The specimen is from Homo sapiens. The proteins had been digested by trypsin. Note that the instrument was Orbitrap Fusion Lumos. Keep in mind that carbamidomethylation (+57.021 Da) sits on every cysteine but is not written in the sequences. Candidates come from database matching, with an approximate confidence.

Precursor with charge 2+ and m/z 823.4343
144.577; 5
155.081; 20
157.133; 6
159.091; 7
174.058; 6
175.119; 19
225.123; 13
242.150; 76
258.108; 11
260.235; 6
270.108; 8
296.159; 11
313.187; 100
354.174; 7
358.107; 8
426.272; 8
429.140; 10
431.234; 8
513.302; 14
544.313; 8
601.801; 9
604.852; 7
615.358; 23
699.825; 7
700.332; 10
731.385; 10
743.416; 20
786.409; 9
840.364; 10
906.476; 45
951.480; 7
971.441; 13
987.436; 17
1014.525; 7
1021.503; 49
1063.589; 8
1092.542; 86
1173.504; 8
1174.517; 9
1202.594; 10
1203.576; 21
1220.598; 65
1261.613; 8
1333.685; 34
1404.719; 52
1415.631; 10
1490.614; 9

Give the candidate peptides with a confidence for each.
LQALQADYQALQQR
Estimated confidence: very high
Lower-ranked matches: -

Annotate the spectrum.
y1+	175.119
b2-NH3+	225.123
b2+	242.150
b3-NH3+	296.159
b3+	313.187
b4+	426.272
y3+	431.234
y4+	544.313
y10-H2O++	601.801
y5+	615.358
y6+	743.416
y7+	906.476
y8+	1021.503
y9+	1092.542
y10-H2O+	1202.594
y10-NH3+	1203.576
y10+	1220.598
y11+	1333.685
y12+	1404.719

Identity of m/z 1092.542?
Assignment for m/z 1092.542: y9+, i.e. the last 9 residues (ADYQALQQR), charge 1+.

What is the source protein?
FYVE and coiled-coil domain-containing protein 1 (FYCO1, Q9BQS8), residues 639 to 652.

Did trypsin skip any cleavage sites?
There are none.